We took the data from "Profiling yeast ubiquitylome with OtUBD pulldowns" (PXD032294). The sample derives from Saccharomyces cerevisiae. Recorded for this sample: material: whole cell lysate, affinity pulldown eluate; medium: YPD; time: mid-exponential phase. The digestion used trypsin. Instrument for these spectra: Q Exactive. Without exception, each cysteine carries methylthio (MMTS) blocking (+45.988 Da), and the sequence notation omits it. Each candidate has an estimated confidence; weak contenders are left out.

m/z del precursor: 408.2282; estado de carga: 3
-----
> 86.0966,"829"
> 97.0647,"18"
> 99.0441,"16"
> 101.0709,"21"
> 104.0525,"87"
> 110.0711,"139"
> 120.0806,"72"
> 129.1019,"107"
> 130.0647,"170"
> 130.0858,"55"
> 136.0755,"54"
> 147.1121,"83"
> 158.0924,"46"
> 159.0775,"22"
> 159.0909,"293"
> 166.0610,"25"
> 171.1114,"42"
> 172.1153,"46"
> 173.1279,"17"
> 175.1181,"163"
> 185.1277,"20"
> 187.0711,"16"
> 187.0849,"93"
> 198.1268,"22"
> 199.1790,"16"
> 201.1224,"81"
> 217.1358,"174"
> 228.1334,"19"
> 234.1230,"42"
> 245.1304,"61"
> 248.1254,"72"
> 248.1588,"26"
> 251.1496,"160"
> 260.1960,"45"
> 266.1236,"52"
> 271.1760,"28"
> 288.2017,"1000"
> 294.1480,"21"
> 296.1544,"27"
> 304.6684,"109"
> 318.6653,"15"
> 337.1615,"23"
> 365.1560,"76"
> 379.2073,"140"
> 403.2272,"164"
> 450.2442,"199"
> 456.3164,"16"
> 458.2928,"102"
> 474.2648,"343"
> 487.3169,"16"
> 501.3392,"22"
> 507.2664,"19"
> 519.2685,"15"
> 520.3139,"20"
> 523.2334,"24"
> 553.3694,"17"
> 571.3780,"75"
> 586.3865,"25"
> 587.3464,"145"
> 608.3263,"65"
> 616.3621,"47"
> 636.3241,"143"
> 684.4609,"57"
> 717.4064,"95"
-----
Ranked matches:
  IHQAWLADLR	99%
Formula: C56H87N17O14; Theoretical neutral mass: 1221.6618 Da; Precursor error: +0.8 ppm; Bond coverage: 8 of 9; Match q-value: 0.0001; Protein match: Uncharacterized protein YGR130C (YGR130C, P53278); Observed mass: 1221.663 Da; Order not fixed by the main ion series: I1-H2
Fragment matches:
| m/z | ion |
|---|---|
| 175.1181 | y1 |
| 288.2017 | y2 |
| 403.2272 | y3 |
| 474.2648 | y4 |
| 587.3464 | y5 |
| 251.1496 | b2 |
| 379.2073 | b3 |
| 450.2442 | b4 |
| 636.3241 | b5 |
| 318.6653 | b5^2+ |
| 158.0924 | y1-NH3 |
| 271.1760 | y2-NH3 |
| 608.3263 | a5 |
| 159.0775 | int AD-CO |
| 185.1277 | int LA |
| 187.0711 | int AD |
| 266.1236 | int HQ |
| 337.1615 | int HQA |
| 86.0966 | imm. L/I |
| 101.0709 | imm. Q |
| 110.0711 | imm. H |
| 159.0909 | imm. W |